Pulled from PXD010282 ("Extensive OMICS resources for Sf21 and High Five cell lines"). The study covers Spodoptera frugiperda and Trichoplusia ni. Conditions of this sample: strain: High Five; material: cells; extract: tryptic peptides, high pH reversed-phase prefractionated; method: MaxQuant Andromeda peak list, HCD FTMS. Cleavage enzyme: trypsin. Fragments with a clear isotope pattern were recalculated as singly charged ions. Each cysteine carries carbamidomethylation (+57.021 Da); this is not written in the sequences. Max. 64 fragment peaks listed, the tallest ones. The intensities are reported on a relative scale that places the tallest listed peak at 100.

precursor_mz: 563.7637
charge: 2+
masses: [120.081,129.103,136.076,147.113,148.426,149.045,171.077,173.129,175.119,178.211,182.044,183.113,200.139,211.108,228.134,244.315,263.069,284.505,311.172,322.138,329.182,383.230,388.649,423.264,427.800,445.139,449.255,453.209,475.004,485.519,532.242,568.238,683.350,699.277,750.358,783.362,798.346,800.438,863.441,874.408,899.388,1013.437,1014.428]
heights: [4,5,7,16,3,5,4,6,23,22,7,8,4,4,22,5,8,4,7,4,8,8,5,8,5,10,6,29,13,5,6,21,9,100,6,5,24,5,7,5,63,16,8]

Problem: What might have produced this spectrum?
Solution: LNTVMDYDR (99%)

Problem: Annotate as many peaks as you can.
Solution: 175.119 is y1, 453.209 is y3, 568.238 is y4, 699.277 is y5, 798.346 is y6, 899.388 is y7, 1013.437 is y8, 228.134 is b2, 329.182 is b3, 211.108 is b2-NH3, 311.172 is b3-H2O, 200.139 is a2, 136.076 is imm Y

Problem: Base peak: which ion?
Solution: m/z: 699.277 | Ion: y5 | Description: the last 5 residues (MDYDR), charge 1+

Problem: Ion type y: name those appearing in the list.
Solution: y1, y3, y4, y5, y6, y7 and y8.

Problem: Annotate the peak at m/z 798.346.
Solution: m/z: 798.346 | Ion: y6 | Description: the last 6 residues (VMDYDR), charge 1+

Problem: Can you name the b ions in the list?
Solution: b2 and b3.